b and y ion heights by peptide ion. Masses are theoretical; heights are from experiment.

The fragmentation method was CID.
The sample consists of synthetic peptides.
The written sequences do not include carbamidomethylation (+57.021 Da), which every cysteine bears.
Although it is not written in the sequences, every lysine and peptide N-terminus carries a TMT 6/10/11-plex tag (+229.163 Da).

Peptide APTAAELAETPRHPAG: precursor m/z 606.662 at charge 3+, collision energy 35
787.93 100 "b13(2+)",
770.42 40 "b6",
634.34 31 "y6",
864.43 17 "y8",
735.39 14 "y7",
719.40 13 "b12(2+)",
935.47 12 "y9",
570.34 11 "b4",
641.38 10 "b5",
244.13 9 "y3",
883.51 7 "b7",
524.78 6 "y10(2+)",
468.24 5 "y9(2+)",
368.20 4 "y7(2+)",
954.55 4 "b8",
1083.59 3 "b9",
301.21 2 "b1",
317.67 2 "y6(2+)",
432.72 2 "y8(2+)",
537.29 2 "y5",
759.39 2 "y15(2+)",
499.31 1 "b3",
589.30 1 "y11(2+)",
710.86 1 "y14(2+)",
1048.55 1 "y10"

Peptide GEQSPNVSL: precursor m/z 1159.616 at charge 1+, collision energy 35
941.49 100 "b7",
631.32 67 "b4",
842.42 57 "b6",
1028.52 53 "b8",
544.29 33 "b3",
416.23 15 "b2",
529.30 3 "y5",
728.38 2 "b5",
616.33 1 "y6"

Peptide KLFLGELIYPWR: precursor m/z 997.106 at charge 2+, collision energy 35
847.58 100 "b3",
1146.73 87 "b6",
1372.90 78 "b8",
1535.96 75 "b9",
1406.78 73 "y11",
630.41 60 "b7(2+)",
686.95 53 "b8(2+)",
587.43 50 "b1",
1293.70 48 "y10",
1033.55 37 "y8",
1259.81 37 "b7",
573.87 36 "b6(2+)",
621.31 34 "y4",
458.25 31 "y3",
960.66 31 "b4",
700.51 24 "b2",
768.48 19 "b9(2+)",
910.05 14 "b11(2+)",
976.53 13 "y7",
734.40 12 "y5",
1819.09 12 "b11",
1017.69 8 "b5",
424.24 3 "y6(2+)",
361.20 2 "y2",
817.01 2 "b10(2+)",
1633.01 2 "b10"

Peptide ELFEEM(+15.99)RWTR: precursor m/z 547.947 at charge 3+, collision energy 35
383.19 100 "y5(2+)",
877.45 100 "b5",
748.41 75 "b4",
447.72 50 "y6(2+)",
512.24 25 "y7(2+)",
619.37 25 "b3",
734.36 25 "b9(2+)"

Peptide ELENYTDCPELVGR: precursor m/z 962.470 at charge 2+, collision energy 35
830.42 100 "y7",
1094.52 80 "b7",
601.34 16 "b3",
1323.60 15 "y11",
715.38 11 "b4",
878.45 11 "b5",
1254.55 11 "b8",
1046.49 10 "y9",
1565.73 10 "y13",
359.21 8 "b1",
444.29 8 "y4",
472.30 8 "b2",
670.39 8 "y6",
1452.64 8 "y12",
1480.65 8 "b10",
945.45 7 "y8",
1209.56 7 "y10",
331.21 4 "y3",
573.34 4 "y5",
979.49 4 "b6",
1593.73 3 "b11",
1692.80 3 "b12",
1749.82 3 "b13",
473.23 1 "y8(2+)"

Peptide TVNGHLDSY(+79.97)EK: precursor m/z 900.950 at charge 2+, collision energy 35
851.49 100 "b6",
835.38 28 "y4",
966.52 25 "b7",
738.41 8 "b5",
950.41 8 "y5",
376.28 6 "y1",
1063.49 6 "y6",
544.33 4 "b3",
1257.57 4 "y8",
1371.61 4 "y9",
430.29 3 "b2",
601.35 3 "b4",
1200.55 3 "y7",
1425.62 3 "b10",
331.22 2 "b1",
748.35 2 "y3",
505.32 1 "y2",
735.85 1 "y10(2+)",
1470.68 1 "y10"

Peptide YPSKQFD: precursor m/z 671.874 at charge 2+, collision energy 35
950.51 100 "y6",
393.23 42 "b1",
605.36 22 "b6(2+)",
531.82 20 "b5(2+)",
467.79 9 "b4(2+)",
475.76 7 "y6(2+)",
766.43 4 "y4",
853.46 3 "y5",
577.32 2 "b3",
934.58 2 "b4"

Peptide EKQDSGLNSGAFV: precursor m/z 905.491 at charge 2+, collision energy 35
773.42 100 "b11(2+)",
846.95 71 "b12(2+)",
737.90 38 "b10(2+)",
959.56 26 "b4",
665.87 20 "b8(2+)",
480.25 19 "y5",
709.39 15 "b9(2+)",
764.39 9 "y8",
851.43 9 "y9",
1216.69 7 "b7",
608.85 6 "b7(2+)",
716.47 5 "b2",
844.53 5 "b3",
552.31 3 "b6(2+)",
594.29 3 "y6",
1046.59 3 "b5",
1330.74 3 "b8",
359.21 2 "b1",
1103.61 2 "b6",
1451.77 2 "y12",
707.37 1 "y7",
726.39 1 "y12(2+)",
1545.83 1 "b11"

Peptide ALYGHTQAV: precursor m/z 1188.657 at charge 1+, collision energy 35
1071.58 100 "b8",
1000.54 75 "b7",
771.44 49 "b5",
872.48 39 "b6",
577.35 26 "b3",
634.38 25 "b4",
888.46 16 "y8",
414.29 11 "b2",
775.37 11 "y7",
612.31 5 "y6",
555.29 4 "y5"

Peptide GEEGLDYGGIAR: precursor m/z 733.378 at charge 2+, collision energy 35
636.35 100 "y6",
830.41 92 "b6",
921.48 13 "y9",
545.28 12 "b3",
416.26 8 "y4",
1050.49 8 "b8",
1107.52 8 "b9",
1291.64 7 "b11",
715.38 6 "b5",
1220.60 5 "b10",
602.30 4 "b4",
993.47 4 "b7",
473.28 3 "y5",
751.37 2 "y7",
287.19 1 "b1",
1179.56 1 "y11"

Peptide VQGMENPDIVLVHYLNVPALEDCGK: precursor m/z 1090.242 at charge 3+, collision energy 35
1118.57 100 "y8",
1026.54 54 "b16(2+)",
1076.08 44 "b17(2+)",
912.98 39 "b14(2+)",
831.45 34 "b13(2+)",
969.52 28 "b15(2+)",
1444.77 25 "y11",
1524.83 23 "b12",
1100.52 21 "b8",
888.44 20 "b6",
1331.68 18 "y10",
1217.64 15 "y9",
593.33 13 "y3",
1425.76 11 "b11",
1607.83 11 "y12",
774.40 10 "b5",
872.95 10 "y13(2+)",
1312.68 10 "b10",
708.35 8 "y4",
1213.61 8 "b9",
1338.70 8 "b22(2+)",
376.28 7 "y1",
837.40 7 "y5",
1744.89 7 "y13",
645.36 5 "b4",
922.48 5 "y14(2+)",
950.48 5 "y6",
1028.56 5 "y16(2+)",
1216.66 5 "b20(2+)",
433.30 3 "y2",
1021.52 3 "y7",
1160.12 3 "b19(2+)",
1281.19 3 "b21(2+)",
1447.22 3 "b24(2+)",
457.30 2 "b2",
514.32 2 "b3",
979.02 2 "y15(2+)",
985.50 2 "b7",
1248.16 2 "y20(2+)",
1406.71 2 "y23(2+)"

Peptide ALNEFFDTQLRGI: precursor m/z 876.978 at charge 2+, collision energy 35
782.92 100 "b11(2+)",
687.41 88 "y6",
1066.54 83 "b7",
811.43 37 "b12(2+)",
804.45 23 "b5",
657.38 20 "b4",
802.44 18 "y7",
1096.58 18 "y9",
951.51 13 "b6",
1339.66 11 "y11",
301.21 8 "b1",
528.33 8 "b3",
1452.75 7 "y12",
414.29 6 "b2",
949.51 6 "y8",
1225.62 5 "y10",
1295.65 5 "b9",
670.34 4 "y11(2+)",
726.88 4 "y12(2+)",
1167.59 4 "b8",
1408.73 4 "b10",
458.31 3 "y4",
586.37 3 "y5",
345.22 2 "y3",
475.26 2 "y8(2+)",
613.31 2 "y10(2+)",
548.79 1 "y9(2+)"

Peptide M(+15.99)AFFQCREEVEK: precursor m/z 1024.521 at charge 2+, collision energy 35
1672.77 100 "b11",
604.39 84 "y3",
376.28 76 "y1",
836.89 65 "b11(2+)",
1444.66 53 "b9",
733.43 41 "y4",
1453.73 37 "y9",
505.32 34 "y2",
1671.84 34 "y11",
1315.61 26 "b8",
1543.72 24 "b10",
1178.60 21 "y7",
862.47 20 "y5",
1600.80 20 "y10",
377.21 16 "b1",
1306.66 14 "y8",
1186.57 13 "b7",
800.90 12 "y10(2+)",
772.37 11 "b10(2+)",
595.31 10 "b3",
870.44 10 "b5",
448.24 8 "b2",
722.83 5 "b9(2+)",
742.38 5 "b4",
1018.57 5 "y6",
727.37 4 "y9(2+)",
658.31 3 "b8(2+)",
593.79 2 "b7(2+)"

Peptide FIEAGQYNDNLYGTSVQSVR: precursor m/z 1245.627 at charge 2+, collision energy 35
1223.64 100 "y11",
1267.62 71 "b9",
619.37 53 "b3",
833.45 41 "y8",
875.48 31 "b6",
996.51 31 "y9",
1800.85 31 "y16",
690.40 28 "b4",
1871.89 28 "y17",
490.32 25 "b2",
1615.77 24 "y14",
1657.81 23 "b12",
1494.74 22 "b11",
1038.55 21 "b7",
669.84 20 "y12(2+)",
1452.71 20 "y13",
747.42 15 "b5",
1109.59 15 "y10",
1152.59 15 "b8",
377.24 13 "b1",
675.38 13 "y6",
1381.66 13 "b10",
1338.66 12 "y12",
776.43 8 "y7",
489.28 7 "y4",
1815.88 7 "b14",
1743.83 6 "y15",
1714.83 5 "b13",
588.35 3 "y5",
361.22 2 "y3",
900.93 2 "y16(2+)",
1000.97 2 "y18(2+)",
1057.51 2 "y19(2+)",
1902.91 2 "b15"